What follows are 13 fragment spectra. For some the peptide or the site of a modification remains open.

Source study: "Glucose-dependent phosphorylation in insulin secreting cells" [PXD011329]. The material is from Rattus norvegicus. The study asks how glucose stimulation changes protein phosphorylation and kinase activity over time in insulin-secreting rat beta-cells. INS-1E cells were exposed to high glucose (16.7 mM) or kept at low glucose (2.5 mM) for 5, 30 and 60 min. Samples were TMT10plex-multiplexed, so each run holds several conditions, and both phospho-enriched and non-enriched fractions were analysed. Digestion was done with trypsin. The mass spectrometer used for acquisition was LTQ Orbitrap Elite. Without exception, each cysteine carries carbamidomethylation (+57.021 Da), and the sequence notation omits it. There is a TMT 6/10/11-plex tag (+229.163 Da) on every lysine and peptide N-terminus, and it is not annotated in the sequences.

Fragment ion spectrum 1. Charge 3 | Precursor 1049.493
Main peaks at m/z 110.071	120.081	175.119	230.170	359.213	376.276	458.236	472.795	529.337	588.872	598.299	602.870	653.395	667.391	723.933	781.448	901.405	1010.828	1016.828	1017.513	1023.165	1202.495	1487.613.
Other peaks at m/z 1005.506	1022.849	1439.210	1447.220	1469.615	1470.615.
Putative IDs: {"ELKDLFELDSS[+79.9663]EGEDSTDFFER": "60%", "ELKDLFELDS[+79.9663]SEGEDSTDFFER": "35%"}
Same sequence; the site is what is uncertain.
Fragment assignments for the leading candidate:
- 175.119: y1
- 598.299: y4
- 901.405: y7
- 1202.495: y10
- 359.213: b1
- 472.795: b4++
- 529.337: b5++
- 602.870: b6++
- 667.391: b7++
- 723.933: b8++
- 781.448: b9++
- 1016.828: precursor-H3PO4+++
- 120.081: imm. F
- 230.170: intact tag

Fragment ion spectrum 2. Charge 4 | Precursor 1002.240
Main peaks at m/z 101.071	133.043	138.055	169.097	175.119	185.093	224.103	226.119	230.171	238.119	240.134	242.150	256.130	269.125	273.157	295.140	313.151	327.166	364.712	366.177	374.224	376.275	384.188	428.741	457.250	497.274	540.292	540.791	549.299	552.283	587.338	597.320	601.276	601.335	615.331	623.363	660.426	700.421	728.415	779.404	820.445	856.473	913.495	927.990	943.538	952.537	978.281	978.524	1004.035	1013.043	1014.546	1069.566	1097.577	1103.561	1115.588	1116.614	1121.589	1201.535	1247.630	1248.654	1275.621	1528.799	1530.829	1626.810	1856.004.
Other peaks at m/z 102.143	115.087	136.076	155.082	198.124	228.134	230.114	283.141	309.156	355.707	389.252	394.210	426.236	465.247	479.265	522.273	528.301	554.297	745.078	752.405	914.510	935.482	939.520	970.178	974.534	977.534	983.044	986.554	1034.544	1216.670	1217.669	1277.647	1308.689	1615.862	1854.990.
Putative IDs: {"GSPGSIQGTTCPGTQLGPQPAASPSQLPADQS[+79.9663]PHTLR": "90%"}
Bond coverage: 13 of 36
Residues whose order the peaks leave open: G1-S2, P3-G4, P12-L27, P28-S32, P33-H34, T35-L36
Fragment assignments:
- 175.119: y1
- 389.252: y3
- 623.363: y5
- 1201.535: y10
- 601.276: y10++
- 374.224: b2
- 528.301: b4
- 615.331: b5
- 728.415: b6
- 856.473: b7
- 913.495: b8
- 1014.546: b9
- 1115.588: b10
- 1275.621: b11
- 820.445: y7-H3PO4
- 1103.561: y10-H3PO4
- 552.283: y10-H3PO4++
- 1528.799: y14-H3PO4
- 597.320: b5-H2O
- 1097.577: b10-H2O
- 587.338: a5
- 700.421: a6
- 986.554: a9
- 1247.630: a11
- 230.114: internal-AAS
- 238.119: internal-PGT-H2O
- 240.134: internal-PAA
- 256.130: internal-PGT
- 283.141: internal-GPQ
- 295.140: internal-PSQ-H2O
- 313.151: internal-PSQ
- 327.166: internal-PAAS
- 384.188: internal-PGTQ
- 394.210: internal-PQPA
- 426.236: internal-PSQL
- 465.247: internal-PQPAA
- 497.274: internal-PGTQL
- 554.297: internal-PGTQLG
- 101.071: imm. Q
- 133.043: imm. C(cam)
- 230.171: intact tag

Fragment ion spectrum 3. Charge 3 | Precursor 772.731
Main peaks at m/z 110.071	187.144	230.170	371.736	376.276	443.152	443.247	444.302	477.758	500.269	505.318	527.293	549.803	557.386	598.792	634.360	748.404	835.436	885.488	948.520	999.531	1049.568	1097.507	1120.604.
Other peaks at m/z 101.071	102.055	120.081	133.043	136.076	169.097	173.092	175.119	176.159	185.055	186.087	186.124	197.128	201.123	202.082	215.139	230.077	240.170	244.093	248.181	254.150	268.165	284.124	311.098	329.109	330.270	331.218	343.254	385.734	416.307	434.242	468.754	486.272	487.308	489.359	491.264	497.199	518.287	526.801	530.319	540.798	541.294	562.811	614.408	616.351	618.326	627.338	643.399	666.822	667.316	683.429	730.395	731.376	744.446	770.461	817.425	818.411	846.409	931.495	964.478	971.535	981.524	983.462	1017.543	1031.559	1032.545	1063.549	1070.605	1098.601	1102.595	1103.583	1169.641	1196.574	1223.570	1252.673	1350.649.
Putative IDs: {"TILGS[+79.9663]SDNVATLSNEEK": "80%", "TILGSS[+79.9663]DNVATLSNEEK": "15%"}
Same sequence; the site is what is uncertain.
Fragment assignments for the leading candidate:
- 376.276: y1
- 505.318: y2
- 634.360: y3
- 748.404: y4
- 835.436: y5
- 948.520: y6
- 1049.568: y7
- 1120.604: y8
- 331.218: b1
- 444.302: b2
- 557.386: b3
- 614.408: b4
- 983.462: b7
- 1097.507: b8
- 1196.574: b9
- 487.308: y2-H2O
- 616.351: y3-H2O
- 730.395: y4-H2O
- 731.376: y4-NH3
- 817.425: y5-H2O
- 818.411: y5-NH3
- 931.495: y6-NH3
- 1031.559: y7-H2O
- 1032.545: y7-NH3
- 1102.595: y8-H2O
- 1103.583: y8-NH3
- 683.429: b5-H3PO4
- 770.461: b6-H3PO4
- 885.488: b7-H3PO4
- 999.531: b8-H3PO4
- 1098.601: b9-H3PO4
- 1169.641: b10-H3PO4
- 1350.649: b11-H2O
- 416.307: a2
- 173.092: internal-AT
- 187.144: internal-TL-CO
- 197.128: internal-TL-H2O
- 201.123: internal-LS
- 202.082: internal-SN
- 215.139: internal-TL
- 230.077: internal-DN
- 244.093: internal-NE
- 102.055: imm. E
- 230.170: intact tag

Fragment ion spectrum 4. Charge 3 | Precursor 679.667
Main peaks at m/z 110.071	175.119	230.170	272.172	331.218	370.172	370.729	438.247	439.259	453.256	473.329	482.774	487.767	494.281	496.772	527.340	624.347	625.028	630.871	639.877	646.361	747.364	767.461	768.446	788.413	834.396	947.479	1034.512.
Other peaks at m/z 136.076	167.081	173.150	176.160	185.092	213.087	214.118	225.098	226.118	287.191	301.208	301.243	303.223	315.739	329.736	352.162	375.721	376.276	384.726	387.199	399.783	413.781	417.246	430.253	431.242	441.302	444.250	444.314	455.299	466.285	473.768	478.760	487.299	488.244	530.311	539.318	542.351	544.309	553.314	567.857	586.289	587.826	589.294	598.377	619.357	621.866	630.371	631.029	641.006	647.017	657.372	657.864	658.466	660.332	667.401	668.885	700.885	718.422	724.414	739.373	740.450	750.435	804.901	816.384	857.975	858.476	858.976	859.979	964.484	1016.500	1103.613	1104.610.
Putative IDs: {"TPVAS[+79.9663]THSISSATTPDR": "90%", "TPVAST[+79.9663]HSISSATTPDR": "10%"}
Same sequence; the site is what is uncertain.
Bond coverage: 13 of 16
Residues whose order the peaks leave open: P2-V3, S5-T6, P15-D16
Fragment assignments for the leading candidate:
- 175.119: y1
- 387.199: y3
- 488.244: y4
- 589.294: y5
- 660.332: y6
- 747.364: y7
- 834.396: y8
- 947.479: y9
- 1034.512: y10
- 586.289: y11++
- 331.218: b1
- 527.340: b3
- 598.377: b4
- 370.172: y3-NH3
- 816.384: y8-H2O
- 1016.500: y10-H2O
- 804.901: y16-H3PO4++
- 667.401: b5-H3PO4
- 768.446: b6-H3PO4
- 453.256: b7-H3PO4++
- 496.772: b8-H3PO4++
- 553.314: b9-H3PO4++
- 303.223: a1
- 110.071: imm. H
- 230.170: intact tag

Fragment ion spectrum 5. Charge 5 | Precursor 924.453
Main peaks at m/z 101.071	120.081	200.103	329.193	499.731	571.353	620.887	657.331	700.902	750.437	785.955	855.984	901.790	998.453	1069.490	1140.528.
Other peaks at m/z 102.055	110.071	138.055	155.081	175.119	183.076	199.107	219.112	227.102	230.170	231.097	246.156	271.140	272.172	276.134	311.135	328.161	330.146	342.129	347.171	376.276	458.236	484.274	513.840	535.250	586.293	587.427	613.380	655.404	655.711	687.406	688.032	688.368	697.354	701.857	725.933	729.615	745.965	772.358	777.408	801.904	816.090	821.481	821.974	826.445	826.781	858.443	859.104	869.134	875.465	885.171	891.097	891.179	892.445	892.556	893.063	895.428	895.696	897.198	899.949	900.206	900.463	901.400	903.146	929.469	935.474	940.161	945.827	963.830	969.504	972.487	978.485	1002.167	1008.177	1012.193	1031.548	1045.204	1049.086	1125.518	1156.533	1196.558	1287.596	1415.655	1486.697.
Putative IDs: {"KPTLQDVCVAAS[+79.9663]PRPGTEEQTEAQAQFAAPEDAGAEGPR": "98%"}
Bond coverage: 29 of 38
Residues whose order the peaks leave open: P2-Q5, S12-R14, P15-E18, G34-A35
Fragment assignments:
- 175.119: y1
- 272.172: y2
- 329.193: y3
- 458.236: y4
- 586.293: y6
- 657.331: y7
- 772.358: y8
- 901.400: y9
- 998.453: y10
- 499.731: y10++
- 1069.490: y11
- 535.250: y11++
- 1140.528: y12
- 1287.596: y13
- 1415.655: y14
- 1486.697: y15
- 587.427: b1
- 513.840: b5++
- 571.353: b6++
- 620.887: b7++
- 700.902: b8++
- 750.437: b9++
- 785.955: b10++
- 821.481: b11++
- 1031.548: b14++
- 688.032: b14+++
- 816.090: b18+++
- 859.104: b19+++
- 901.790: b20+++
- 935.474: b21+++
- 978.485: b22+++
- 1002.167: b23+++
- 855.984: b12-H3PO4++
- 155.081: internal-PG
- 199.107: internal-PT
- 200.103: internal-AQ
- 219.112: internal-FA
- 227.102: internal-PE
- 231.097: internal-TE
- 271.140: internal-AQA
- 276.134: internal-QF
- 328.161: internal-QAQ
- 342.129: internal-PED
- 347.171: internal-AQF
- 101.071: imm. Q
- 102.055: imm. E
- 120.081: imm. F
- 230.170: intact tag
- 688.368: b14+++ isotope

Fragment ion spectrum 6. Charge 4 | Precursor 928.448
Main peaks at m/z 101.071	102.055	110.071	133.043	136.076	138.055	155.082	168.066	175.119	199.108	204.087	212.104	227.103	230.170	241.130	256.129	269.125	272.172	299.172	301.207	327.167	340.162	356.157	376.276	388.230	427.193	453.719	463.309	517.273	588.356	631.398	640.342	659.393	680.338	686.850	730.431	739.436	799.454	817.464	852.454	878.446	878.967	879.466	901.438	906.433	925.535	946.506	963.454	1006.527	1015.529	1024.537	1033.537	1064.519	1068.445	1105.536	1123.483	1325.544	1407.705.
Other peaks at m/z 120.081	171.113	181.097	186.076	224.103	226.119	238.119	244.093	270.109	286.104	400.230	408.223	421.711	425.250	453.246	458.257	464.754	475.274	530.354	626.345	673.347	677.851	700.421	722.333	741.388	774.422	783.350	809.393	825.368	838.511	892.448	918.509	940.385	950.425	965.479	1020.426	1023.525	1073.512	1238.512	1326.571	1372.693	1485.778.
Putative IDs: {"ASSLAASESPGNALPTGAPETEPRS[+79.9663]PQS[+79.9663]PASK": "99%"}
Bond coverage: 15 of 31
Residues whose order the peaks leave open: P10-A13, P15-A18, P19-E22, P23-S28, P29-A30
Fragment assignments:
- 376.276: y1
- 463.309: y2
- 631.398: y4
- 722.333: y10++
- 950.425: y14++
- 301.207: b1
- 475.274: b3
- 588.356: b4
- 659.393: b5
- 730.431: b6
- 817.464: b7
- 946.506: b8
- 1033.537: b9
- 1372.693: b13
- 1485.778: b14
- 700.421: y5-H3PO4
- 925.535: y7-H3PO4
- 673.347: y10-H3PO4++
- 901.438: y14-H3PO4++
- 1064.519: y18-H3PO4++
- 799.454: b7-H2O
- 1015.529: b9-H2O
- 918.509: a8
- 226.119: internal-GAP
- 238.119: internal-PTG-H2O
- 256.129: internal-PTG
- 269.125: internal-PGN
- 299.172: internal-NAL
- 327.167: internal-PTGA
- 340.162: internal-PGNA
- 356.157: internal-SPGN
- 453.246: internal-PGNAL
- 101.071: imm. Q
- 102.055: imm. E
- 230.170: intact tag

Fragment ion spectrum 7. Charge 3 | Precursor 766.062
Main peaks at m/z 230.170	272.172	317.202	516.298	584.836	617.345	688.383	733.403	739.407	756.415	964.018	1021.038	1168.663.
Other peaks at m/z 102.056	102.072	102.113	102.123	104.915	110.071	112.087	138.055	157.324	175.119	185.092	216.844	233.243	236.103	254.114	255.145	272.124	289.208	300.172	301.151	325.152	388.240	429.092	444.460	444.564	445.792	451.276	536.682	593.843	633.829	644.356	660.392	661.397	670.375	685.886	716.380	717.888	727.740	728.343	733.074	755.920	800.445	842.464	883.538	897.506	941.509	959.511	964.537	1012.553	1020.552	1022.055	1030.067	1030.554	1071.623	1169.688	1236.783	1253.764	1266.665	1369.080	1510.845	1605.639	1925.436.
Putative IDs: {"SAQTAPSSAPSTGQKS[+79.9663]PR": "98%"}
Bond coverage: 8 of 17
Residues whose order the peaks leave open: P6-A9, P10-S16
Fragment assignments:
- 175.119: y1
- 272.172: y2
- 633.829: y9++
- 317.202: b1
- 388.240: b2
- 516.298: b3
- 617.345: b4
- 688.383: b5
- 255.145: y2-NH3
- 883.538: y6-H3PO4
- 1168.663: y9-H3PO4
- 584.836: y9-H3PO4++
- 755.920: y13-H3PO4++
- 941.509: y17-H3PO4++
- 670.375: b5-H2O
- 964.018: b16-H3PO4++
- 1012.553: b17-H3PO4++
- 289.208: a1
- 660.392: a5
- 733.403: precursor-H3PO4+++
- 185.092: internal-PS
- 254.114: internal-PSS-H2O
- 272.124: internal-PSS
- 301.151: internal-AQT
- 112.087: imm. R-NH3
- 230.170: intact tag
- 756.415: y13-H3PO4++ isotope

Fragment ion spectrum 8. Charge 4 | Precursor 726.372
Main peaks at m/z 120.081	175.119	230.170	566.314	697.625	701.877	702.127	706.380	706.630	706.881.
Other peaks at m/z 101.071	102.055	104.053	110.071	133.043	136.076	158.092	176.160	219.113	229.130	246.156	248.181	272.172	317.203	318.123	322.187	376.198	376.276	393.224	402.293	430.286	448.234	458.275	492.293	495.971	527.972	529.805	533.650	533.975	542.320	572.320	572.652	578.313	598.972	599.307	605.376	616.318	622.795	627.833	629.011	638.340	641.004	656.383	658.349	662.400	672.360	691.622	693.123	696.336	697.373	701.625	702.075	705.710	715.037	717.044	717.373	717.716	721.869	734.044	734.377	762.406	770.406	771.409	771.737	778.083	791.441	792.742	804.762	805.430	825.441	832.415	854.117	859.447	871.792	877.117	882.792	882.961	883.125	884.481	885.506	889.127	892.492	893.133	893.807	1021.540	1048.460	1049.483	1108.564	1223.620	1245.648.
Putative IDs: {"SLPELDRDKS[+79.9663]DSETEGLVFAR": "95%"}
Bond coverage: 14 of 20
Residues whose order the peaks leave open: P3-E4, L5-D8, K9-D11
Fragment assignments:
- 175.119: y1
- 246.156: y2
- 393.224: y3
- 492.293: y4
- 605.376: y5
- 662.400: y6
- 791.441: y7
- 892.492: y8
- 1021.540: y9
- 1108.564: y10
- 317.203: b1
- 430.286: b2
- 656.383: b4
- 578.313: b8++
- 598.972: b11+++
- 158.092: y1-NH3
- 229.130: y2-NH3
- 376.198: y3-NH3
- 825.441: y13-H3PO4++
- 402.293: a2
- 701.877: precursor-H3PO4++++
- 721.869: precursor-H2O++++
- 102.055: imm. E
- 120.081: imm. F
- 230.170: intact tag
- 599.307: b11+++ isotope
- 702.127: precursor-H3PO4++++ isotope

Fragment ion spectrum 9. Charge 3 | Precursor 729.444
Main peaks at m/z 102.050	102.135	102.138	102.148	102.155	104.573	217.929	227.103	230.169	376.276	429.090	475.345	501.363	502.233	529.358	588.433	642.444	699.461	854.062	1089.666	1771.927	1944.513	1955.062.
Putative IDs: {"VSLLGPVTTPEFQLVK": "90%"}
Bond coverage: 7 of 15
Residues whose order the peaks leave open: V1-L3, P6-T9, P10-Q13
Fragment assignments:
- 376.276: y1
- 475.345: y2
- 588.433: y3
- 1089.666: y7
- 529.358: b3
- 642.444: b4
- 699.461: b5
- 501.363: a3
- 227.103: internal-PE
- 502.233: internal-PEFQ
- 230.169: intact tag

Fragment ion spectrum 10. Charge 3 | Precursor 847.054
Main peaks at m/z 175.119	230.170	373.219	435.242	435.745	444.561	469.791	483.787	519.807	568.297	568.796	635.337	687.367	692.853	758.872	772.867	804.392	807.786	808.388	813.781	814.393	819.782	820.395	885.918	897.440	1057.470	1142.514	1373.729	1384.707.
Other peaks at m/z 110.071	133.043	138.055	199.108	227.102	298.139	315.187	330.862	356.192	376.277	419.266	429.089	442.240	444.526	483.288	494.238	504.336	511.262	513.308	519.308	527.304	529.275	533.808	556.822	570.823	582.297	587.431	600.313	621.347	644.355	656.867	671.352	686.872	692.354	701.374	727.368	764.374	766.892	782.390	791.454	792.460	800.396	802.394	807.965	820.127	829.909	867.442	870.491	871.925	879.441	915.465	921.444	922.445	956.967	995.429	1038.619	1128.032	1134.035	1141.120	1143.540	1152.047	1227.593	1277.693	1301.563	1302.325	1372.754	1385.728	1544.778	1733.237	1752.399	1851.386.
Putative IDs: {"KSYESSEDCPEAASS[+79.9663]PTR": "95%"}
Bond coverage: 13 of 17
Residues whose order the peaks leave open: S2-Y3, P10-E11, S14-S15, P16-T17
Fragment assignments:
- 175.119: y1
- 373.219: y3
- 995.429: y9
- 587.431: b1
- 419.266: b3++
- 483.787: b4++
- 527.304: b5++
- 570.823: b6++
- 635.337: b7++
- 1384.707: b8
- 692.853: b8++
- 772.867: b9++
- 885.918: b11++
- 921.444: b12++
- 956.967: b13++
- 356.192: y3-NH3
- 442.240: y4-H3PO4
- 529.275: y5-H3PO4
- 600.313: y6-H3PO4
- 671.352: y7-H3PO4
- 800.396: y8-H3PO4
- 897.440: y9-H3PO4
- 1057.470: y10-H3PO4
- 1301.563: y12-H3PO4
- 1134.035: b17-H3PO4++
- 814.393: precursor-H3PO4+++
- 298.139: internal-PEA
- 133.043: imm. C(cam)
- 230.170: intact tag

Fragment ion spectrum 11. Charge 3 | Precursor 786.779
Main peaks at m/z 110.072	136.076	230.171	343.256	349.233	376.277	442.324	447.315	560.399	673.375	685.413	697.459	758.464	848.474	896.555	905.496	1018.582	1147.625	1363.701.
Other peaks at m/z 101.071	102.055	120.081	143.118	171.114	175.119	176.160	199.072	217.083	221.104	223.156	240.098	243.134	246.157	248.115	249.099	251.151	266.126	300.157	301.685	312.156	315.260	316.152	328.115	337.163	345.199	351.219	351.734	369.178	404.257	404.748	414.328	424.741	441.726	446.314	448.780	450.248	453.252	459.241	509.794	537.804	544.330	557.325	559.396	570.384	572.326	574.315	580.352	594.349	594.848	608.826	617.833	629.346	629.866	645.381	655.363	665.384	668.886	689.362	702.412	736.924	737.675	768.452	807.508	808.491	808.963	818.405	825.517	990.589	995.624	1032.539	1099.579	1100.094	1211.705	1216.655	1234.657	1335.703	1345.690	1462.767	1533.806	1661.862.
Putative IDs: {"LVQDYGLESEVAQHLAK": "99%"}
Bond coverage: 16 of 16
Residues whose order the peaks leave open: none
Fragment assignments:
- 376.277: y1
- 447.315: y2
- 560.399: y3
- 697.459: y4
- 349.233: y4++
- 825.517: y5
- 896.555: y6
- 448.780: y6++
- 995.624: y7
- 1211.705: y9
- 343.256: b1
- 442.324: b2
- 570.384: b3
- 685.413: b4
- 848.474: b5
- 905.496: b6
- 1018.582: b7
- 1147.625: b8
- 1234.657: b9
- 1363.701: b10
- 1462.767: b11
- 1533.806: b12
- 1661.862: b13
- 808.491: y5-NH3
- 404.748: y5-NH3++
- 1216.655: b9-H2O
- 1345.690: b10-H2O
- 315.260: a1
- 414.328: a2
- 990.589: a7
- 1335.703: a10
- 143.118: internal-GL-CO
- 171.114: internal-GL
- 199.072: internal-ES-H2O
- 217.083: internal-ES
- 223.156: internal-HL-CO
- 243.134: internal-LE
- 251.151: internal-HL
- 266.126: internal-QH
- 300.157: internal-GLE
- 316.152: internal-SEV
- 337.163: internal-AQH
- 450.248: internal-AQHL
- 101.071: imm. Q
- 102.055: imm. E
- 110.072: imm. H
- 136.076: imm. Y
- 230.171: intact tag

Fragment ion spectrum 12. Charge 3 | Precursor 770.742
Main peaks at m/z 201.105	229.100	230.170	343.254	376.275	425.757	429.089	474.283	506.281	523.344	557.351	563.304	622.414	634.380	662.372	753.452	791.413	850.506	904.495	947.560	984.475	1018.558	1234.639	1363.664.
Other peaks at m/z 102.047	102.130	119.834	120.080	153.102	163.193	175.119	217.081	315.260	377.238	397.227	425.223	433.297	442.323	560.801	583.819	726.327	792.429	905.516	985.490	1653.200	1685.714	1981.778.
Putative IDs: {"FEGVELNTDEPPMVFK": "99%"}
Bond coverage: 12 of 15
Residues whose order the peaks leave open: N7-E10
Fragment assignments:
- 376.275: y1
- 523.344: y2
- 622.414: y3
- 753.452: y4
- 850.506: y5
- 425.757: y5++
- 947.560: y6
- 474.283: y6++
- 377.238: b1
- 506.281: b2
- 563.304: b3
- 662.372: b4
- 791.413: b5
- 904.495: b6
- 1363.664: b10
- 634.380: a4
- 201.105: internal-PM-CO
- 217.081: internal-TD
- 229.100: internal-PM
- 425.223: internal-PPMV
- 120.080: imm. F
- 230.170: intact tag

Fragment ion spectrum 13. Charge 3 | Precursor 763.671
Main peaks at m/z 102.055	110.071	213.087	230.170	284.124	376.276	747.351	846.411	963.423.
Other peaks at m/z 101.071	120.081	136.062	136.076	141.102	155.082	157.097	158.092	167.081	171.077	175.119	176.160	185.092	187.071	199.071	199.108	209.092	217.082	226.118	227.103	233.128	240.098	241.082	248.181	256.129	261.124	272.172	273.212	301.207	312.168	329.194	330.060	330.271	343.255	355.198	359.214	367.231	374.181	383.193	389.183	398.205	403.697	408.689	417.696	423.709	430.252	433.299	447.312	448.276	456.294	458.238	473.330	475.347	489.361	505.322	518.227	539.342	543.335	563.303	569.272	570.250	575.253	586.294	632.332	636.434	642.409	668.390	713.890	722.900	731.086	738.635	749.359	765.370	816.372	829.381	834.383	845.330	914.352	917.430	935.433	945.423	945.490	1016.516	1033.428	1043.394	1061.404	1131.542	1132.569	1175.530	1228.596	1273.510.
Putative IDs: {"AFDS[+79.9663]DSEPDAVPYQEGPR": "99%"}
Bond coverage: 14 of 17
Residues whose order the peaks leave open: S4-D5, S6-E7, A10-V11
Fragment assignments:
- 175.119: y1
- 272.172: y2
- 329.194: y3
- 458.238: y4
- 586.294: y5
- 749.359: y6
- 846.411: y7
- 423.709: y7++
- 1016.516: y9
- 1131.542: y10
- 1228.596: y11
- 301.207: b1
- 448.276: b2
- 563.303: b3
- 845.330: b5
- 1061.404: b7
- 158.092: y1-NH3
- 312.168: y3-NH3
- 569.272: y5-NH3
- 829.381: y7-NH3
- 747.351: b5-H3PO4
- 834.383: b6-H3PO4
- 914.352: b6-H2O
- 963.423: b7-H3PO4
- 1043.394: b7-H2O
- 273.212: a1
- 155.082: internal-GP
- 185.092: internal-PD-CO
- 187.071: internal-DA
- 199.071: internal-SE-H2O
- 199.108: internal-EP-CO
- 209.092: internal-EP-H2O
- 213.087: internal-PD
- 217.082: internal-SE
- 227.103: internal-EP
- 233.128: internal-PY-CO
- 261.124: internal-PY
- 284.124: internal-PDA
- 383.193: internal-PDAV
- 389.183: internal-PYQ
- 518.227: internal-PYQE
- 101.071: imm. Q
- 102.055: imm. E
- 120.081: imm. F
- 136.076: imm. Y
- 230.170: intact tag